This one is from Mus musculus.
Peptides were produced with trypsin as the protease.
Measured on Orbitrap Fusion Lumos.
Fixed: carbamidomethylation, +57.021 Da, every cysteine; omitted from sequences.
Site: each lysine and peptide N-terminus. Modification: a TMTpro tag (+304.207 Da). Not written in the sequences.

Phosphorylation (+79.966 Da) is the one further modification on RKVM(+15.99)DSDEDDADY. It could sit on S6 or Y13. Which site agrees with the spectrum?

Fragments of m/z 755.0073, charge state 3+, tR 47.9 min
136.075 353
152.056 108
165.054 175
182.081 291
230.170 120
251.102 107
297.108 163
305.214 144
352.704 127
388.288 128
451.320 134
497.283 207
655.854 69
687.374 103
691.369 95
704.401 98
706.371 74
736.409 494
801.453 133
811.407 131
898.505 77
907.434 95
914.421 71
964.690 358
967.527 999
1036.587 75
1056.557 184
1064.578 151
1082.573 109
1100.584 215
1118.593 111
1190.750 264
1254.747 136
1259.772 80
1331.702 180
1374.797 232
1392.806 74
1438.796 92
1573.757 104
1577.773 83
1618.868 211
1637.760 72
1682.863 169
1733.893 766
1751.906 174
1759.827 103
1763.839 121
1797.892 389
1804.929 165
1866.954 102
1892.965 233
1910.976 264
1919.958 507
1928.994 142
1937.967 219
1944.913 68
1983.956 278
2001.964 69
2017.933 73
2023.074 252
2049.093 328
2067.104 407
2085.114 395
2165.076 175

It is on S6, making the peptide RKVM(+15.99)DS(+79.97)DEDDADY. S6 fits y1 at 182.081 and y2 at 297.108; the alternative, Y13, fails to.

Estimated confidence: 99%
Fragment ions: 136.075 imm(Y), 182.081 y1, 297.108 y2, 305.214 whole tag, 964.690 a3, 1190.750 b5-64, 1254.747 b5, 1438.796 b7-98, 1682.863 b9-98, 1763.839 b9-17, 1797.892 b10-98, 1983.956 b12-98, 2017.933 b12-64